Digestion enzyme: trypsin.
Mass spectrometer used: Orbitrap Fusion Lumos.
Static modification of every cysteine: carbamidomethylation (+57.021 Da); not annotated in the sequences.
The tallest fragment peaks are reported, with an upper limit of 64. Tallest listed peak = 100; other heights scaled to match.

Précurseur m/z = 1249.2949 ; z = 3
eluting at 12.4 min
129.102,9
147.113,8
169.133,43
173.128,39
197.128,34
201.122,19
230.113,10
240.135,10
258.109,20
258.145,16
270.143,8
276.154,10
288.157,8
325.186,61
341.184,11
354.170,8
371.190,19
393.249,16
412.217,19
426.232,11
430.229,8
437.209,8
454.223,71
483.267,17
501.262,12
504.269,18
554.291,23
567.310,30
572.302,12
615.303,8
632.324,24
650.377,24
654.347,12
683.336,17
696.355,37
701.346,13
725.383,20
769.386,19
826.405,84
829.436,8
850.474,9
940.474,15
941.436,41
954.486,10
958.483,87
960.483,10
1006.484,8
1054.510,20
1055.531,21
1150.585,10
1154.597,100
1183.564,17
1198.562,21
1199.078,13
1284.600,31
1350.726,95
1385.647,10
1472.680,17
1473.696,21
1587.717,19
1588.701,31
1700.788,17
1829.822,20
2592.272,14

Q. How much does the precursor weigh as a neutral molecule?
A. 3744.863 Da = 3 × (m/z − 1.00728).

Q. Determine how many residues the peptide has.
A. 35 residues.

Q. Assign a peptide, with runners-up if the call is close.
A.
1. TVSAAAAEKEPVPVPVQEIEIDSTTELDGHQEVEK (99%)

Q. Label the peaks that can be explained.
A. 1154.597 (b12), 1350.726 (b14), 958.483 (b10), 826.405 (y7), 325.186 (PVQ internal), 169.133 (PV-CO internal), 941.436 (y8), 173.128 (a2), 696.355 (PVQEIE internal), 197.128 (PV internal), 1284.600 (y11), 567.310 (PVQEI internal), 632.324 (y5), 554.291 (b7-H2O), 1055.531 (b11), 1473.696 (y13 iso1), 1198.562 (y21++), 1054.510 (y9), 1829.822 (y16), 258.109 (QE internal), 201.122 (b2), 1587.717 (y14), 769.386 (y6), 371.190 (QEI internal), 412.217 (b5-H2O), 504.269 (y4), 1472.680 (y13), 683.336 (b8-H2O), 1700.788 (y15), 1183.564 (y10), 393.249 (PVPV internal), 258.145 (y2-H2O), 940.474 (b10-H2O), 2592.272 (y23), 701.346 (b8), 501.262 (b6), 572.302 (b7), 341.184 (b4-H2O), 1385.647 (y12), 230.113 (SAA internal), 276.154 (y2), 129.102 (y1-H2O), 829.436 (b9), 430.229 (b5), 270.143 (b3-H2O), 288.157 (b3), 615.303 (y5-NH3), 147.113 (y1)

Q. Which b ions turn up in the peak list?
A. b2, b3, b5, b6, b7, b8, b9, b10, b11, b12 and b14.

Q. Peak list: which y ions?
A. y1, y2, y4, y5, y6, y7, y8, y9, y10, y11, y12, y13, y14, y15, y16, y21 and y23.

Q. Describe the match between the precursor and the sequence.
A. With a calculated m/z of 1249.2933, the error comes to +1.3 ppm.